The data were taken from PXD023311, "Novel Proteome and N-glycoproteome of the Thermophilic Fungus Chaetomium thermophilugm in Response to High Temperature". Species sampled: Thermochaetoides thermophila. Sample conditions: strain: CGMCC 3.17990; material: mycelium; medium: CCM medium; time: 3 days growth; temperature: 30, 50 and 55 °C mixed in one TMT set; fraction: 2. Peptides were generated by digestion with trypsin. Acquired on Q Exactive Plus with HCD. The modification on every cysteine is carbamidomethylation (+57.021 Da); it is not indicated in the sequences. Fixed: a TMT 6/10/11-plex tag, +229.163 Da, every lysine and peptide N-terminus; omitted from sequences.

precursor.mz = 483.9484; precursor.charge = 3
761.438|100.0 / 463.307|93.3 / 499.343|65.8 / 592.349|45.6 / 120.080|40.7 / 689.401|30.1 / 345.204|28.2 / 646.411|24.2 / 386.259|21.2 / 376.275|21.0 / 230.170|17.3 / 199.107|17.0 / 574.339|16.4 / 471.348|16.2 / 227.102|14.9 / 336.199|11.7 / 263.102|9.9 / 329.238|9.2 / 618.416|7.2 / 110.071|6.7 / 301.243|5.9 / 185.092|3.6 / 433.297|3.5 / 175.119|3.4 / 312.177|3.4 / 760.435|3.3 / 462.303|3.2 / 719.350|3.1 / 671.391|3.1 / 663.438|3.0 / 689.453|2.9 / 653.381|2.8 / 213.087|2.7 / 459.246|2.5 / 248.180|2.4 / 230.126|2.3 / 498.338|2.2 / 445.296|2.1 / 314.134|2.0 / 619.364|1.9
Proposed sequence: VGLFDPESK
Estimated confidence: secure, 99%
Competing matches: none close
Theoretical neutral mass: 1448.8281 Da
Error: -3.2 ppm
Matched intensity: 93%
Cleavages seen: 8 of 8
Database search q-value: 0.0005
Species: Chaetomium thermophilum
Assignments: b5 761.438 | y2 463.307 | b3 499.343 | y3 592.349 | imm(F) 120.080 | y4 689.401 | y4++ 345.204 | b4 646.411 | b2 386.259 | y1 376.275 | intact tag 230.170 | internal-PE-CO 199.107 | y3-H2O 574.339 | a3 471.348 | internal-PE 227.102 | y4-H2O++ 336.199 | internal-FD 263.102 | b1 329.238 | a4 618.416 | a1 301.243 | internal-DP-CO 185.092 | y4-H2O 671.391 | internal-DP 213.087 | y2-H2O 445.296 | internal-PES 314.134